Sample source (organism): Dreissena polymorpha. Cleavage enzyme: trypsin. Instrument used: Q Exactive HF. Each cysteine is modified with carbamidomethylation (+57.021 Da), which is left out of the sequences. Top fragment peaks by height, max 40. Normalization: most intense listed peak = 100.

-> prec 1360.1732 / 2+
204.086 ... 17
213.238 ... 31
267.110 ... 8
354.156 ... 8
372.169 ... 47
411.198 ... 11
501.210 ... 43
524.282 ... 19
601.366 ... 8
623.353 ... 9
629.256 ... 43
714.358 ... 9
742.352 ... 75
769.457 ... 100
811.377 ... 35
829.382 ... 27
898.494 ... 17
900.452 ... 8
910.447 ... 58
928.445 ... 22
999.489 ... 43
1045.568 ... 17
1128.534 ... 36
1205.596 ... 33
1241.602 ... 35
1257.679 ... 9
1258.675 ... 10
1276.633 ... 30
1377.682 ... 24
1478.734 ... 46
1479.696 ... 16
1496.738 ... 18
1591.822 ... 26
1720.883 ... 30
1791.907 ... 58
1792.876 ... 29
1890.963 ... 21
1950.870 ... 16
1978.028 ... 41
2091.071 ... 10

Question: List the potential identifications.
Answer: AYHEQLSVAEITTACFEPANQLVK, probability 99%

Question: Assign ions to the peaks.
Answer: 267.110 internal HE; 354.156 b3-H2O+; 372.169 b3+; 411.198 internal PANQ; 501.210 b4+; 524.282 internal PANQL; 601.366 y5+; 623.353 internal PANQLV; 629.256 b5+; 714.358 a6+; 742.352 b6+; 769.457 y7+; 811.377 b7-H2O+; 829.382 b7+; 898.494 y8+; 900.452 a8+; 910.447 b8-H2O+; 928.445 b8+; 999.489 b9+; 1045.568 y9+; 1128.534 b10+; 1205.596 y10+; 1241.602 b11+; 1276.633 y11+; 1377.682 y12+; 1478.734 y13+; 1496.738 b14-H2O+; 1591.822 y14+; 1720.883 y15+; 1791.907 y16+; 1890.963 y17+; 1950.870 b17+; 2091.071 y19+

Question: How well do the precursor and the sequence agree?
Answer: m/z calculated: 1360.1734. Resulting error: -0.2 ppm.

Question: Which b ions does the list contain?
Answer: b3, b4, b5, b6, b7, b8, b9, b10, b11 and b17.

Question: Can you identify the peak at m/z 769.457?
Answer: The peak at m/z 769.457 belongs to y7+, i.e. the last 7 residues (PANQLVK), charge 1+.